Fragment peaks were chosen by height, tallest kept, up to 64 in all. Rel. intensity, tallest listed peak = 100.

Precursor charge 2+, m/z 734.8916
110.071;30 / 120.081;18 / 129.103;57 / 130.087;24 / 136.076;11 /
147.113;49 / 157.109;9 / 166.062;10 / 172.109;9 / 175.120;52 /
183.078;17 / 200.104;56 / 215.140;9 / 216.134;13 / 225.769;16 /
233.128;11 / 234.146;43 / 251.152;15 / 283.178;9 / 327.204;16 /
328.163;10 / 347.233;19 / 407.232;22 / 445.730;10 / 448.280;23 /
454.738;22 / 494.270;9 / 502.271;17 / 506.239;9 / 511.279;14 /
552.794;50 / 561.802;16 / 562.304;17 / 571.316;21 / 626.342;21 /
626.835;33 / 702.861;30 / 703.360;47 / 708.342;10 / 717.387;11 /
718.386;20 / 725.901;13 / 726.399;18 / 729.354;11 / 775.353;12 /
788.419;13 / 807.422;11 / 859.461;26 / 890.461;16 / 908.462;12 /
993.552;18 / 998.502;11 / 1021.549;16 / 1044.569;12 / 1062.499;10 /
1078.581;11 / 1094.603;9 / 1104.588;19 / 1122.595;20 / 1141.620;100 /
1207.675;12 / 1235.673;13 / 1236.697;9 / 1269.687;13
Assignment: AQQPGKAEELLER [99%]
Error: +0.3 ppm; Bonds covered: 6 of 12; Measured neutral mass: 1467.769 Da
Explained peaks: y1-H2O (157.109) | a2 (172.109) | y1 (175.120) | b2-NH3 (183.078) | b2 (200.104) | internal PGK (283.178) | b3 (328.163) | y10-H2O²⁺ (562.304) | y10²⁺ (571.316) | y11-H2O²⁺ (626.342) | y11-NH3²⁺ (626.835) | y6 (788.419) | y7 (859.461) | y9 (1044.569) | y10 (1141.620) | y11 (1269.687)

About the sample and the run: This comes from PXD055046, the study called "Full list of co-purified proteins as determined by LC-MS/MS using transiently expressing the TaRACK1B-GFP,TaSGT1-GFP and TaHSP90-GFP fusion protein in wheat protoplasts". Species of origin: Triticum aestivum. Experimental condition: material: protoplasts; genotype: transient expression of TaSGT1-GFP; treatment: bait TaSGT1-GFP; time: 16 h after transfection; extract: immunoprecipitation eluate. The digest was prepared with trypsin. Which fragmentation method? HCD.